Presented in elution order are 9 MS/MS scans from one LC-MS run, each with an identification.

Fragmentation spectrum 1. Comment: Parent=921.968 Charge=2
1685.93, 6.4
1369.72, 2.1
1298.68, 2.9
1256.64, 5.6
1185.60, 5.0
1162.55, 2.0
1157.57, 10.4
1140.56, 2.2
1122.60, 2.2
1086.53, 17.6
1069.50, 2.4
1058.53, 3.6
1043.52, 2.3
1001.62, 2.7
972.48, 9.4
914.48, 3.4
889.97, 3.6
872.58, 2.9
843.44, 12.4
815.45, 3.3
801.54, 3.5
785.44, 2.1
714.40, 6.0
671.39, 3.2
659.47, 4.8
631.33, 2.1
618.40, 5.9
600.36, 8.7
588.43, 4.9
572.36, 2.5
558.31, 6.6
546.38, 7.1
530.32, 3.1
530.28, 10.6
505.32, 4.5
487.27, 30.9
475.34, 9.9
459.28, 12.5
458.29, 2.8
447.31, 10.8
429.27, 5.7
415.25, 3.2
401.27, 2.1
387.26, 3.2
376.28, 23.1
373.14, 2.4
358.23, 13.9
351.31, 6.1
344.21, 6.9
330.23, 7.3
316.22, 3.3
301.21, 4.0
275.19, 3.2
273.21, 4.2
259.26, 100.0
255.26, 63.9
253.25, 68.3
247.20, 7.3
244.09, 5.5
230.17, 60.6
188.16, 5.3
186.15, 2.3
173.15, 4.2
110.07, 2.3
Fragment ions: 376.28 (y(1)) | 505.32 (y(2)) | 618.40 (y(3)) | 344.21 (b(1)) | 415.25 (b(2)) | 530.28 (b(3)) | 631.33 (b(4)) | 316.22 (a(1)) | 387.26 (a(2)) | 889.97 (precursor-64^2+) | 230.17 (intact tag)
Interpretation: (+229.16)-NADTM(+15.99)NFADIEK(+229.16)
Estimated confidence: 90%
Competing matches: none close
Bonds covered: 7 of 11; Stretches of unproven order: M5-D9

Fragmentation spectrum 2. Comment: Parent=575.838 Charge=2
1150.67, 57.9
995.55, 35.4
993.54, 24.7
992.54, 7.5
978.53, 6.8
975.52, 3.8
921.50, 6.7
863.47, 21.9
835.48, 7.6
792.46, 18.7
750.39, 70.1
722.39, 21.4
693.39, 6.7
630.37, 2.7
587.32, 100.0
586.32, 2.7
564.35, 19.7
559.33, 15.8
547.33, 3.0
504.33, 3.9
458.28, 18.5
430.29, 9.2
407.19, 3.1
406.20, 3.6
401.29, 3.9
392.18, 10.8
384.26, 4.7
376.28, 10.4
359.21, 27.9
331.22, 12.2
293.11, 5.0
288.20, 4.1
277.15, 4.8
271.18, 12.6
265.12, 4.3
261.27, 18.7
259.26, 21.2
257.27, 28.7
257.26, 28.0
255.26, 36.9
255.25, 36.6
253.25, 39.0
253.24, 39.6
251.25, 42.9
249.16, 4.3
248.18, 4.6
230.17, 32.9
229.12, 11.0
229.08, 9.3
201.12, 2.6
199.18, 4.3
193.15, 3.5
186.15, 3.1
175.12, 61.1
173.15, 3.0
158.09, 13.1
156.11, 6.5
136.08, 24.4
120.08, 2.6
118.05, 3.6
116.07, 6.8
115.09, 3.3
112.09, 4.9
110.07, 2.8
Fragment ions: 175.12 (y(1)) | 288.20 (y(2)) | 401.29 (y(3)) | 564.35 (y(4)) | 693.39 (y(5)) | 792.46 (y(6)) | 359.21 (b(1)) | 458.28 (b(2)) | 587.32 (b(3)) | 750.39 (b(4)) | 863.47 (b(5)) | 158.09 (y(1)-17) | 271.18 (y(2)-17) | 384.26 (y(3)-17) | 547.33 (y(4)-17) | 331.22 (a(1)) | 430.29 (a(2)) | 559.33 (a(3)) | 722.39 (a(4)) | 835.48 (a(5)) | 1150.67 (precursor) | 201.12 (internal-VE-28) | 229.12 (internal-VE) | 249.16 (internal-YL-28) | 265.12 (internal-EY-28) | 277.15 (internal-YL) | 293.11 (internal-EY) | 392.18 (internal-VEY) | 406.20 (internal-EYL) | 112.09 (Imm-R-17) | 136.08 (Imm-Y) | 230.17 (intact tag)
Interpretation: (+229.16)-EVEYLLR
Estimated confidence: 98%
Competing matches: none close
Bonds covered: 6 of 6; Stretches of unproven order: none

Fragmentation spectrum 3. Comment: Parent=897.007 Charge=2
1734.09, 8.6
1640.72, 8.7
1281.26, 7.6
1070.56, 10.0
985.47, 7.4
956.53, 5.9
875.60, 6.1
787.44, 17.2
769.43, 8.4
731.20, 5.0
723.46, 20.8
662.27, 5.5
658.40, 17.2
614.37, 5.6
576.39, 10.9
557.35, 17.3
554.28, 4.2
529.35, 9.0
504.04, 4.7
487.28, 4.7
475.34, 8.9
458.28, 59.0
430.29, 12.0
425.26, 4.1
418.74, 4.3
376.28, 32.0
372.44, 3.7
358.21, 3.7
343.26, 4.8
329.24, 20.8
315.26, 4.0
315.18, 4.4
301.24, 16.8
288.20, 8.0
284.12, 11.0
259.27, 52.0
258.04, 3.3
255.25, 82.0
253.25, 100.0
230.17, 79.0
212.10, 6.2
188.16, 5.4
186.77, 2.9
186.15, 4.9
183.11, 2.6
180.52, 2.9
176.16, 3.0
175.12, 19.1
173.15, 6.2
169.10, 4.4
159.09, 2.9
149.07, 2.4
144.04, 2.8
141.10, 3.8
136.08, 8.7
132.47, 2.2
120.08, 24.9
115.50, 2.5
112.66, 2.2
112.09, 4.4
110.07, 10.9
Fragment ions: 376.28 (y(1)) | 475.34 (y(2)) | 576.39 (y(3)) | 723.46 (y(4)) | 329.24 (b(1)) | 458.28 (b(2)) | 557.35 (b(3)) | 658.40 (b(4)) | 787.44 (b(5)) | 1070.56 (b(8)) | 769.43 (b(5)-18) | 301.24 (a(1)) | 430.29 (a(2)) | 529.35 (a(3)) | 284.12 (internal-PAD) | 120.08 (Imm-F) | 230.17 (intact tag)
Interpretation: (+229.16)-VEVTEPADFTVK(+229.16)
Estimated confidence: 99%
Competing matches: none close
Bonds covered: 9 of 11; Stretches of unproven order: P6-D8

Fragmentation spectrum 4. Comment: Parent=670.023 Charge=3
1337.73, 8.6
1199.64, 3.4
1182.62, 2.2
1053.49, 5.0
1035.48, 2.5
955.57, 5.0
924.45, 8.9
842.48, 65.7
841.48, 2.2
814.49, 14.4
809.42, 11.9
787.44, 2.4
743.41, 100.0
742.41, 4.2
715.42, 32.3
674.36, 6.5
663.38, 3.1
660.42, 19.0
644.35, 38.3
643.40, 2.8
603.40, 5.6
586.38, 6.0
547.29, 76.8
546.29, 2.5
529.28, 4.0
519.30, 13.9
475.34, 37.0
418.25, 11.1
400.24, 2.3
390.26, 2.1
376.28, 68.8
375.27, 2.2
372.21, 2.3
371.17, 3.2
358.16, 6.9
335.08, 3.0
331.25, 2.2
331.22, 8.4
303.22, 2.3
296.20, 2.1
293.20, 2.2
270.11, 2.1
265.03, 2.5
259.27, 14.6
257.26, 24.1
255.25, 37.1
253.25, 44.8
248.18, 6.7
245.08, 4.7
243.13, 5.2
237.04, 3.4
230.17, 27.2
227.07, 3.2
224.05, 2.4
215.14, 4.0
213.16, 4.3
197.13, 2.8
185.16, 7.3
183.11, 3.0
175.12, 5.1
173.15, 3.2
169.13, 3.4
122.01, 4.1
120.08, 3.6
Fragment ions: 376.28 (y(1)) | 475.34 (y(2)) | 603.40 (y(3)) | 660.42 (y(4)) | 809.42 (y(5)) | 924.45 (y(6)) | 1053.49 (y(7)) | 331.22 (b(1)) | 418.25 (b(2)) | 547.29 (b(3)) | 644.35 (b(4)) | 743.41 (b(5)) | 842.48 (b(6)) | 955.57 (b(7)) | 1199.64 (b(9)) | 586.38 (y(3)-17) | 643.40 (y(4)-17) | 1035.48 (y(7)-18) | 400.24 (b(2)-18) | 529.28 (b(3)-18) | 303.22 (a(1)) | 390.26 (a(2)) | 519.30 (a(3)) | 715.42 (a(5)) | 814.49 (a(6)) | 169.13 (internal-PV-28) | 185.16 (internal-VI-28) | 197.13 (internal-PV) | 213.16 (internal-VI) | 215.14 (internal-IE-28) | 227.07 (internal-ED-18) | 237.04 (internal-DC[+45.9877]-28) | 243.13 (internal-IE) | 245.08 (internal-ED) | 265.03 (internal-DC[+45.9877]) | 296.20 (internal-PVV) | 335.08 (internal-C[+45.9877]GQ) | 358.16 (internal-IED) | 230.17 (intact tag)
Interpretation: [+229.1629]-TSEPVVIEDC[+45.9877]GQVK[+229.1629]
Estimated confidence: 90%
Competing matches: none close

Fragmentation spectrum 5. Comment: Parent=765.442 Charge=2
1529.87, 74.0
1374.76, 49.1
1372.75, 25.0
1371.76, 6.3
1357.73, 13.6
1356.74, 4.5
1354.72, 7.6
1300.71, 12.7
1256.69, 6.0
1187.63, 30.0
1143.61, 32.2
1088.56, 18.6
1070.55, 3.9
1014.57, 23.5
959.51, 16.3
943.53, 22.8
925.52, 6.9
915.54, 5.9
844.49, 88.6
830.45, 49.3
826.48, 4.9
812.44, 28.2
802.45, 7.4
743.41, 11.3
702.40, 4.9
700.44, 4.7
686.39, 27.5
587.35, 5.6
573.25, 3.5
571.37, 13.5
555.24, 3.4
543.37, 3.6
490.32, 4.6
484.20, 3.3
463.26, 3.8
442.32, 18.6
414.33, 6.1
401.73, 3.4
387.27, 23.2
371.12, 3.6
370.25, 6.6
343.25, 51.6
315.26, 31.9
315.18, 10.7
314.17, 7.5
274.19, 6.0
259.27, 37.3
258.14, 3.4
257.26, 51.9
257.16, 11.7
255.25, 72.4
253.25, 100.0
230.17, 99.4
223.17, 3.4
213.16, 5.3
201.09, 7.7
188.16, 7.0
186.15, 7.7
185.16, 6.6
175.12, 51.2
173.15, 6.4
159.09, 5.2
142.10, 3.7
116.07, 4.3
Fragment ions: 175.12 (y(1)) | 274.19 (y(2)) | 387.27 (y(3)) | 587.35 (y(5)) | 700.44 (y(6)) | 844.49 (y(8)) | 959.51 (y(9)) | 1088.56 (y(10)) | 1187.63 (y(11)) | 343.25 (b(1)) | 442.32 (b(2)) | 571.37 (b(3)) | 686.39 (b(4)) | 743.41 (b(5)) | 830.45 (b(6)) | 943.53 (b(7)) | 1014.57 (b(8)) | 1143.61 (b(9)) | 1256.69 (b(10)) | 257.16 (y(2)-17) | 370.25 (y(3)-17) | 826.48 (y(8)-18) | 1070.55 (y(10)-18) | 812.44 (b(6)-18) | 925.52 (b(7)-18) | 315.26 (a(1)) | 414.33 (a(2)) | 543.37 (a(3)) | 802.45 (a(6)) | 915.54 (a(7)) | 1529.87 (precursor) | 185.16 (internal-LV-28) | 201.09 (internal-AE) | 213.16 (internal-LV) | 258.14 (internal-GSL) | 314.17 (internal-LAE) | 230.17 (intact tag)
Interpretation: (+229.16)-LVEDGSLAELVR
Estimated confidence: 99%
Competing matches: none close
Bonds covered: 11 of 11; Stretches of unproven order: none

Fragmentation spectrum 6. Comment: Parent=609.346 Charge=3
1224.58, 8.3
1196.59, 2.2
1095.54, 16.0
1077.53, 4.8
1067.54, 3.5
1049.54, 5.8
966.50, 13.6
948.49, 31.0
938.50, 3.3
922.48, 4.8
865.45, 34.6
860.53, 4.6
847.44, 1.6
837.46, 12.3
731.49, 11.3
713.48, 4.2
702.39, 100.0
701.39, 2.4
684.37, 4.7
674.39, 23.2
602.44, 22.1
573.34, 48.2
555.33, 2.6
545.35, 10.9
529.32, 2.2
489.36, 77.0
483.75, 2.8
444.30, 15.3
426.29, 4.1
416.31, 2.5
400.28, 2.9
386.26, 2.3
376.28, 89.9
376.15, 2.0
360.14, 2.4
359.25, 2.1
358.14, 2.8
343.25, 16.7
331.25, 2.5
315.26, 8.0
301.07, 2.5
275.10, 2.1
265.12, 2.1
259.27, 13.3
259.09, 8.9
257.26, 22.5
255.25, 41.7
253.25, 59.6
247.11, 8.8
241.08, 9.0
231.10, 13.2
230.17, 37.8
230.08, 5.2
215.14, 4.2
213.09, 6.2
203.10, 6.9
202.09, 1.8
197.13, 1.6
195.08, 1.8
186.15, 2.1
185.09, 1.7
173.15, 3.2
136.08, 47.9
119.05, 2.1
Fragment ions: 376.28 (y(1)) | 489.36 (y(2)) | 602.44 (y(3)) | 731.49 (y(4)) | 860.53 (y(5)) | 343.25 (b(1)) | 444.30 (b(2)) | 573.34 (b(3)) | 702.39 (b(4)) | 865.45 (b(5)) | 966.50 (b(6)) | 1095.54 (b(7)) | 1224.58 (b(8)) | 359.25 (y(1)-17) | 713.48 (y(4)-18) | 426.29 (b(2)-18) | 555.33 (b(3)-18) | 684.37 (b(4)-18) | 847.44 (b(5)-18) | 948.49 (b(6)-18) | 1077.53 (b(7)-18) | 315.26 (a(1)) | 416.31 (a(2)) | 545.35 (a(3)) | 674.39 (a(4)) | 837.46 (a(5)) | 938.50 (a(6)) | 1067.54 (a(7)) | 1196.59 (a(8)) | 203.10 (internal-TE-28) | 213.09 (internal-TE-18) | 231.10 (internal-TE) | 241.08 (internal-EE-18) | 247.11 (internal-YT-18) | 259.09 (internal-EE) | 265.12 (internal-YT) | 360.14 (internal-TEE) | 136.08 (Imm-Y) | 230.17 (intact tag)
Interpretation: (+229.16)-LTEEYTEELLK(+229.16)
Estimated confidence: 99%
Competing matches: none close
Bonds covered: 10 of 10; Stretches of unproven order: none

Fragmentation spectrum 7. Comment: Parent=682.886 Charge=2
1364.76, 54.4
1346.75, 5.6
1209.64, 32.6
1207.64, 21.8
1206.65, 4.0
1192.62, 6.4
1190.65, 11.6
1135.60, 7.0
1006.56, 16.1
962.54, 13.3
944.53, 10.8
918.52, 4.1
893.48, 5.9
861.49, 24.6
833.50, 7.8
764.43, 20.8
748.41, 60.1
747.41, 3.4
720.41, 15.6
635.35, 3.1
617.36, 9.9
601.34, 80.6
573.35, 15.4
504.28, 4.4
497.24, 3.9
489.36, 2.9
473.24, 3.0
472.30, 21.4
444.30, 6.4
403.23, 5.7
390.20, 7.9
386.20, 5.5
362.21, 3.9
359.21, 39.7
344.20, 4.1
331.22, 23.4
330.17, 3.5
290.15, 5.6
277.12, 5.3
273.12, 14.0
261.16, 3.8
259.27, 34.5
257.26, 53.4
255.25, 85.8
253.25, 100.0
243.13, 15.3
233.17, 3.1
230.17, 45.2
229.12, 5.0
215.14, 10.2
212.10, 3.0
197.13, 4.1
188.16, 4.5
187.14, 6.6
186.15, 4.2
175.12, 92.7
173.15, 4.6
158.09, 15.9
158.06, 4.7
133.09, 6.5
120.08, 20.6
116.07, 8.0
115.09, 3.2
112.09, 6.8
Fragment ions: 175.12 (y(1)) | 290.15 (y(2)) | 403.23 (y(3)) | 504.28 (y(4)) | 617.36 (y(5)) | 764.43 (y(6)) | 893.48 (y(7)) | 1006.56 (y(8)) | 359.21 (b(1)) | 472.30 (b(2)) | 601.34 (b(3)) | 748.41 (b(4)) | 861.49 (b(5)) | 962.54 (b(6)) | 1190.65 (b(8)) | 158.09 (y(1)-17) | 273.12 (y(2)-17) | 386.20 (y(3)-17) | 944.53 (b(6)-18) | 331.22 (a(1)) | 444.30 (a(2)) | 573.35 (a(3)) | 720.41 (a(4)) | 833.50 (a(5)) | 1364.76 (precursor) | 187.14 (internal-LT-28) | 197.13 (internal-LT-18) | 215.14 (internal-LT) | 229.12 (internal-LD) | 233.17 (internal-FL-28) | 243.13 (internal-LE) | 261.16 (internal-FL) | 277.12 (internal-EF) | 330.17 (internal-TLD) | 344.20 (internal-FLT-18) | 362.21 (internal-FLT) | 390.20 (internal-LEF) | 112.09 (Imm-R-17) | 120.08 (Imm-F) | 230.17 (intact tag)
Interpretation: (+229.16)-ELEFLTLDR
Estimated confidence: 99%
Competing matches: none close
Bonds covered: 8 of 8; Stretches of unproven order: none

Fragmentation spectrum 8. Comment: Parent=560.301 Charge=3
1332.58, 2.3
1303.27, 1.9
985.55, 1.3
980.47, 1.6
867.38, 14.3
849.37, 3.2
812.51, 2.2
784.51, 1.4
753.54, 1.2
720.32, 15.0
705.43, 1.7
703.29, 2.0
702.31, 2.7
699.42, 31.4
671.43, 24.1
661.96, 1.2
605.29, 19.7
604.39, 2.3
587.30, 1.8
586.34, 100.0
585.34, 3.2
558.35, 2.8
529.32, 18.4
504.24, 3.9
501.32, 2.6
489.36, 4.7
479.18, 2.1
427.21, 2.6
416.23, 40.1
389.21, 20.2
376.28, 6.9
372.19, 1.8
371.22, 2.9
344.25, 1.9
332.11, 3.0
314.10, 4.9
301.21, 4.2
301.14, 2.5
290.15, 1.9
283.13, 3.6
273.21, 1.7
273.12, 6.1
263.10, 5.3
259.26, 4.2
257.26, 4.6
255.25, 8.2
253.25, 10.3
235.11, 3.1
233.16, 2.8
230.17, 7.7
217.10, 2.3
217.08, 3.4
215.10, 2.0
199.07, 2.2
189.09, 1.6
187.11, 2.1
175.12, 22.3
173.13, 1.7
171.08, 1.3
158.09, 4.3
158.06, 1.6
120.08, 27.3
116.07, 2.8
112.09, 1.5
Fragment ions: 175.12 (y(1)) | 290.15 (y(2)) | 389.21 (y(3)) | 504.24 (y(4)) | 605.29 (y(5)) | 720.32 (y(6)) | 867.38 (y(7)) | 980.47 (y(8)) | 301.21 (b(1)) | 416.23 (b(2)) | 529.32 (b(3)) | 586.34 (b(4)) | 699.42 (b(5)) | 812.51 (b(6)) | 158.09 (y(1)-17) | 273.12 (y(2)-17) | 372.19 (y(3)-17) | 702.31 (y(6)-18) | 703.29 (y(6)-17) | 849.37 (y(7)-18) | 273.21 (a(1)) | 501.32 (a(3)) | 558.35 (a(4)) | 671.43 (a(5)) | 784.51 (a(6)) | 187.11 (internal-DV-28) | 189.09 (internal-DT-28) | 199.07 (internal-DT-18) | 215.10 (internal-DV) | 217.08 (internal-DT) | 235.11 (internal-FD-28) | 263.10 (internal-FD) | 314.10 (internal-DTD-18) | 332.11 (internal-DTD) | 479.18 (internal-FDTD) | 112.09 (Imm-R-17) | 120.08 (Imm-F) | 230.17 (intact tag)
Interpretation: (+229.16)-ADLGIIFDTDVDR
Estimated confidence: 99%
Competing matches: none close
Bonds covered: 12 of 12; Stretches of unproven order: none

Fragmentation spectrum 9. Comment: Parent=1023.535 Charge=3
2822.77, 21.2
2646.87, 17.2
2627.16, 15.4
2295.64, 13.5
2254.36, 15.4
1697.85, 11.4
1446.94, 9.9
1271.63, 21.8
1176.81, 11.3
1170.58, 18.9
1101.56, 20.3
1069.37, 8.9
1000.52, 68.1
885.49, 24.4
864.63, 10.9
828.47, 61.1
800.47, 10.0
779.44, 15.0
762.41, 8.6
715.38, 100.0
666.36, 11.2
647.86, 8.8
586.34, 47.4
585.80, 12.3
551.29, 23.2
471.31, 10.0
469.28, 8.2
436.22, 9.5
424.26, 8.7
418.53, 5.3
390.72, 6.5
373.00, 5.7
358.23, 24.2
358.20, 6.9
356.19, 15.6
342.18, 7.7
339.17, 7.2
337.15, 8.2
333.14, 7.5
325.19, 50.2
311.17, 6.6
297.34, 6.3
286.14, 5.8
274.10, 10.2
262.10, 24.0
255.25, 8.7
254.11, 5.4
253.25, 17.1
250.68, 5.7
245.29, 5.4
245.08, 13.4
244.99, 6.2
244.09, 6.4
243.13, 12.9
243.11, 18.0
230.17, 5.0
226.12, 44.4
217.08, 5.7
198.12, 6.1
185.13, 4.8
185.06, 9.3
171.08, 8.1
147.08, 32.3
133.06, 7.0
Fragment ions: 147.08 (y(1)) | 262.10 (y(2)) | 333.14 (y(3)) | 358.23 (b(1)) | 471.31 (b(2)) | 586.34 (b(3)) | 715.38 (b(4)) | 828.47 (b(5)) | 885.49 (b(6)) | 1000.52 (b(7)) | 1101.56 (b(8)) | 244.09 (y(2)-18) | 245.08 (y(2)-17) | 1170.58 (b(9)-18) | 1271.63 (b(10)-18) | 800.47 (a(5)) | 185.13 (internal-LA) | 198.12 (internal-PQ-28) | 217.08 (internal-DT) | 226.12 (internal-PQ) | 243.11 (internal-NQ) | 243.13 (internal-EL) | 274.10 (internal-GDT) | 286.14 (internal-LGD) | 325.19 (internal-PQV) | 342.18 (internal-VNQ) | 356.19 (internal-NQL) | 424.26 (internal-PQVV) | 469.28 (internal-NQLI) | 666.36 (internal-PQVVNQ) | 230.17 (intact tag)
Interpretation: (+229.16)-QLDELGDTSTLAEPQVVNQLIELADQ
Estimated confidence: 90%
Competing matches: none close
Bonds covered: 11 of 25; Stretches of unproven order: S9-L23

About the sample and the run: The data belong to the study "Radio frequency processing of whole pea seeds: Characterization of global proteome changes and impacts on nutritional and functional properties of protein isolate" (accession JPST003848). Biological source: Lathyrus oleraceus subsp. oleraceus. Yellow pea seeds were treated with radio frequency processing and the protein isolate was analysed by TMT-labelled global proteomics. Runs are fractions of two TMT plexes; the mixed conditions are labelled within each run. Recorded for this sample: material: seed protein isolate. The digest was prepared with trypsin. The experiment used Q Exactive as its mass spectrometer.